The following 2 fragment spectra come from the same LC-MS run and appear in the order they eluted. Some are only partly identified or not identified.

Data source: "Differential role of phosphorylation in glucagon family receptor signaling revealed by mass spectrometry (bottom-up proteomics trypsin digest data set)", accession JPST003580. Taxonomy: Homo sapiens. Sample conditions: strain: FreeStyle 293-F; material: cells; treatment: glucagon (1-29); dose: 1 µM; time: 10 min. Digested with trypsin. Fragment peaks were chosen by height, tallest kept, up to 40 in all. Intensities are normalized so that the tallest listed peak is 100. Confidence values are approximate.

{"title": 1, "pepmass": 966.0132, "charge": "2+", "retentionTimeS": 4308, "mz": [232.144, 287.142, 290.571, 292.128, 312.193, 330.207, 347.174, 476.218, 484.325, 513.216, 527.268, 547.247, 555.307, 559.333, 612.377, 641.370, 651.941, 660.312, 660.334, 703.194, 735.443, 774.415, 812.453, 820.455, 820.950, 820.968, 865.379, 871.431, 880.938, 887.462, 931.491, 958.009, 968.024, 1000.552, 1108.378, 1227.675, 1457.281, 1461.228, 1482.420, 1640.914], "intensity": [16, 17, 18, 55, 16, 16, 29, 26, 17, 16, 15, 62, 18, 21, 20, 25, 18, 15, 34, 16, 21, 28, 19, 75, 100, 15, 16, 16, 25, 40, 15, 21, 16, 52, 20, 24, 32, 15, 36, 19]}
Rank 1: no peptide assigned

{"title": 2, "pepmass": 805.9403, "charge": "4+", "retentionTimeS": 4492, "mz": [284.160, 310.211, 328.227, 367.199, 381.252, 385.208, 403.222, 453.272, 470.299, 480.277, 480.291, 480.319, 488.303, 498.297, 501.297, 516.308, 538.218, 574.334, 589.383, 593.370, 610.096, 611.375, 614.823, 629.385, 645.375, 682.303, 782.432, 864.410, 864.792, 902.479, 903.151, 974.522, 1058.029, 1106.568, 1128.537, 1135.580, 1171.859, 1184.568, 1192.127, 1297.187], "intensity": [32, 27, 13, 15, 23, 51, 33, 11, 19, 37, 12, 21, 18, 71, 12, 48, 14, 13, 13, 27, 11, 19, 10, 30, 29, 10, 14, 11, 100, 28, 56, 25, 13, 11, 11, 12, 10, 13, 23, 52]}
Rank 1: STLTLIPLLGVHEVVFAFVTD[+57.0215]EHAQGTLR - 0.15; or STLTLIPLLGVHEVVFAFVTDE[+57.0215]HAQGTLR - 0.15; or none of these - 0.70
Fragment annotation for the first candidate:
b3-H2O 284.160
internal-LTL 328.227
internal-PLLG 381.252
b4-H2O 385.208
b4 403.222
internal-PLLGV 480.319
b5-H2O 498.297
b5 516.308
y5 574.334
b6-H2O 611.375
b6 629.385
y6 645.375
y7 782.432
y23(3+) 864.792
y24(3+) 902.479
y19(2+) 1106.568
y10 1184.568